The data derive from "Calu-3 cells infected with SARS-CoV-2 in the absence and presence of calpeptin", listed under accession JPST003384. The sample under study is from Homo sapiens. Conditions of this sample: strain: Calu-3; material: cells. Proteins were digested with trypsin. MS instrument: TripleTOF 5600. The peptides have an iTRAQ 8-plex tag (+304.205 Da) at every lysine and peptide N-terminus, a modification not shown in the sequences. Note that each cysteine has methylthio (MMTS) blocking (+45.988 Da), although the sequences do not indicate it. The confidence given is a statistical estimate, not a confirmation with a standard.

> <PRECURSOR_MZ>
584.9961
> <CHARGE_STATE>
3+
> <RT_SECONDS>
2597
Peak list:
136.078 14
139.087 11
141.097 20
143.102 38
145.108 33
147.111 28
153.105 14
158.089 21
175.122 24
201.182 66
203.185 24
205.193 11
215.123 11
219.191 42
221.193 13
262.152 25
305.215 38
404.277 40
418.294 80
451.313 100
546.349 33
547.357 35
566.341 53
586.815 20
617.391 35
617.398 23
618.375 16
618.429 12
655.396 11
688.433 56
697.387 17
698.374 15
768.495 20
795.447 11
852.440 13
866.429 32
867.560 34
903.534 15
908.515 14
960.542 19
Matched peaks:
451.313: y1
566.341: y2
697.387: y3
418.294: b1
546.349: b2
617.391: b3
688.433: b4
Proposed sequence: LQAAVDGPMDK
Chance of being right: 99%
Next best: n/a
Modified residues: only the fixed ones | Elemental formula: C62[13C]14H129N19[15N]2O23S | Calculated monoisotopic mass: 1751.9701 Da | Error: -2.1 ppm | Explained intensity: 33% | Backbone bonds with an ion: 7 of 10 | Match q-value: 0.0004 | Protein's organism: Homo sapiens | Observed mass: 1751.966 Da